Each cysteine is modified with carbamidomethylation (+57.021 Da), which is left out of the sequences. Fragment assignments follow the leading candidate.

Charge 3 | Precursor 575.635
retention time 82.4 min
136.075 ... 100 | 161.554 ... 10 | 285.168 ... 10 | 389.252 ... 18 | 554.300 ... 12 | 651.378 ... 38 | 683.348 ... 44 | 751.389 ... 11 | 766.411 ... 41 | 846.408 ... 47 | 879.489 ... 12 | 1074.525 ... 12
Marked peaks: 389.252 is y3 +LTR; 651.378 is y5 +YV; 766.411 is y6 +D; 879.489 is y7 +L; 285.168 is b3 +AGR; 554.300 is b6 +PTA; 683.348 is b7 +E; 846.408 is b8 +Y; 1074.525 is b10 +LD; 136.075 is imm. Y
Top candidate: AGRPTAEYLDYVLTR
How sure: 0.99
PTMs: none
Elemental formula: C77H121N21O24
Monoisotopic mass: 1723.8893 Da
Share of listed intensity explained: 94%
Bond coverage: 7 of 14
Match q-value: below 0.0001
Observed mass: 1723.883 Da
Residues the ladder does not order: A1-R3, P4-A6, Y11-V12, L13-R15

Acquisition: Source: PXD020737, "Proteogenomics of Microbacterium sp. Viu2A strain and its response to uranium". Organism: Microbacterium sp. Sample details: strain: Viu2A. Protease: trypsin. Instrument: Q Exactive HF.